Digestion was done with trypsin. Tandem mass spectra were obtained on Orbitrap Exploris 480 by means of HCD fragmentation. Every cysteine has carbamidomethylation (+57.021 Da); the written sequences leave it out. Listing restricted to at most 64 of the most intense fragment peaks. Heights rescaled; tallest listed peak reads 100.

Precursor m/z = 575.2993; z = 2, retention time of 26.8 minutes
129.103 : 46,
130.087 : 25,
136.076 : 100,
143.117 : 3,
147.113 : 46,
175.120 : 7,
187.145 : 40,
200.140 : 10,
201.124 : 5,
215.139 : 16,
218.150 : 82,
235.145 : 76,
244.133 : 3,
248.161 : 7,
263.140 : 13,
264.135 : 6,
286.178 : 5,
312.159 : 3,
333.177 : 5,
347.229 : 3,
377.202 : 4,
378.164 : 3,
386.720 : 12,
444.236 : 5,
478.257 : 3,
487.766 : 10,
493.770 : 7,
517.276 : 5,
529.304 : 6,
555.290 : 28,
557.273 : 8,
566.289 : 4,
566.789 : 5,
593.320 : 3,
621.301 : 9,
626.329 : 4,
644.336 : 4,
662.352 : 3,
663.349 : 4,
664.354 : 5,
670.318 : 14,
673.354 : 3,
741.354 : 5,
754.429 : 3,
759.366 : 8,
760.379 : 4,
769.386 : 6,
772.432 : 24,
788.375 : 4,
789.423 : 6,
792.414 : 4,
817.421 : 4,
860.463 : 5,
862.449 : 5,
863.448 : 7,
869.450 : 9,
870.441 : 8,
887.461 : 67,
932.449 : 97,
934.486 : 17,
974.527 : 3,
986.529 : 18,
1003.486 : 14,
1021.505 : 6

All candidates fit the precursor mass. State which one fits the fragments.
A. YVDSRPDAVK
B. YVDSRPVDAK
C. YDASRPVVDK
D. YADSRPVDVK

Answer: B

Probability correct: 99%
What each peak is:
147.113 → y1
218.150 → y2
333.177 → y3
529.304 → y5
772.432 → y7
386.720 → y7^2+
887.461 → y8
444.236 → y8^2+
986.529 → y9
493.770 → y9^2+
263.140 → b2
378.164 → b3
621.301 → b5
817.421 → b7
932.449 → b8
1003.486 → b9
129.103 → y1-H2O
130.087 → y1-NH3
200.140 → y2-H2O
201.124 → y2-NH3
754.429 → y7-H2O
869.450 → y8-H2O
870.441 → y8-NH3
235.145 → a2
789.423 → a7
566.289 → p-H2O^2+
566.789 → p-NH3^2+
312.159 → PVD internal
136.076 → Y immonium